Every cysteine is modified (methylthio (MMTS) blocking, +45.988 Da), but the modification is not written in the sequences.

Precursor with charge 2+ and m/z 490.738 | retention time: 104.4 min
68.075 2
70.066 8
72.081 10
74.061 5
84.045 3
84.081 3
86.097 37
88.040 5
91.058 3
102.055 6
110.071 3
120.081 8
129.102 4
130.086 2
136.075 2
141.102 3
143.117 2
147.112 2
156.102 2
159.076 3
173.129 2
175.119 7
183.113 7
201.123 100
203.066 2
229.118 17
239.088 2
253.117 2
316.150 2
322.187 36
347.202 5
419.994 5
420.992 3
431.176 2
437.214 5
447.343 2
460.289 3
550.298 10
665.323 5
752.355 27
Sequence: DLSDLDFR [near certain, 99%]
Molecular formula: C42H65N11O16
Theoretical neutral mass: 979.4611 Da
Share of listed intensity explained: 74%
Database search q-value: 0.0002
From protein: RNA-binding protein 6 (RBM6, P78332)
Taxon: Homo sapiens
Precursor neutral mass: 979.461 Da
Residues the ladder does not order: D1-L2
Annotated peaks: {"175.119": "y1", "322.187": "y2", "437.214": "y3", "550.298": "y4", "665.323": "y5", "752.355": "y6", "229.118": "b2", "316.150": "b3", "431.176": "b4", "88.040": "a1", "201.123": "a2", "203.066": "internal SD", "86.097": "imm. L/I", "120.081": "imm. F"}

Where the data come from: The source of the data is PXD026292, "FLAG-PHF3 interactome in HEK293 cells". The origin of the sample is Homo sapiens. The protease used was trypsin. Setup: Q Exactive, HCD.